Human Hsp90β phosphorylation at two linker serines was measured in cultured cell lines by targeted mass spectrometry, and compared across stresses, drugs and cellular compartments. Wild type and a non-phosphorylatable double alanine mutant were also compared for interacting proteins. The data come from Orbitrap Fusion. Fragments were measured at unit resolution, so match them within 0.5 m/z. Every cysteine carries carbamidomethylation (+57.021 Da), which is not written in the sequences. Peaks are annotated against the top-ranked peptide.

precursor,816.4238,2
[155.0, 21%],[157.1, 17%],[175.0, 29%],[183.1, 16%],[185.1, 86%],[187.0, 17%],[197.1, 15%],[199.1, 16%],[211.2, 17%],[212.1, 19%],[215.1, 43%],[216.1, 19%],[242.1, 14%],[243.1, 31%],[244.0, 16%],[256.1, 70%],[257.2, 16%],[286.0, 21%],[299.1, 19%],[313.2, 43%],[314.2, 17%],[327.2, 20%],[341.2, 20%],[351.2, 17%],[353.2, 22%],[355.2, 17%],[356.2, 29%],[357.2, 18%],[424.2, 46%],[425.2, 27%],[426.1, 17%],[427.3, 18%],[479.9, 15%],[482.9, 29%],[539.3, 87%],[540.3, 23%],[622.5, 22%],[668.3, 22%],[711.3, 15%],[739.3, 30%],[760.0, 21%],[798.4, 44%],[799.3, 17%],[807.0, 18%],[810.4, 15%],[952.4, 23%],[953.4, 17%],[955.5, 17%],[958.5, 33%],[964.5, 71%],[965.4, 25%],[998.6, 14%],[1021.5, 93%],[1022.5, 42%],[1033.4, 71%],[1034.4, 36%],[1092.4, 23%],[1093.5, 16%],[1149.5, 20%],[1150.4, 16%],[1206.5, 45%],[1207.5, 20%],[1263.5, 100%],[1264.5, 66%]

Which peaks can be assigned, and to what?
313.2 y2 +QR(+10.01)
539.3 y4 +PE
739.3 y6 +AE
810.4 y7 +A
964.5 y9 +PG
482.9 y9^2+
1021.5 y10 +G
1092.4 y11 +A
1149.5 y12 +G
1206.5 y13 +G
1263.5 y14 +G
760.0 y17^2+ +AAL
256.1 b3 +LAA
540.3 b7
424.2 y3-H2O
351.2 b4-H2O
157.1 a2
341.2 a4
185.1 y1 or b2
668.3 y5 or b9
965.4 y9 isotope
1022.5 y10 isotope
1150.4 y12 isotope
1207.5 y13 isotope
1264.5 y14 isotope

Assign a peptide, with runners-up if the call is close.
LAALGGGAGPGAAEPEQR(+10.01) - firm

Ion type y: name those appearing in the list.
y2, y4, y6, y7, y9, y10, y11, y12, y13, y14 and y17.

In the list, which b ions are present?
b3 and b7.

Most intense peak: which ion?
Peak m/z 1263.5 -> y14: the last 14 residues (GGGAGPGAAEPEQR), charge 1+.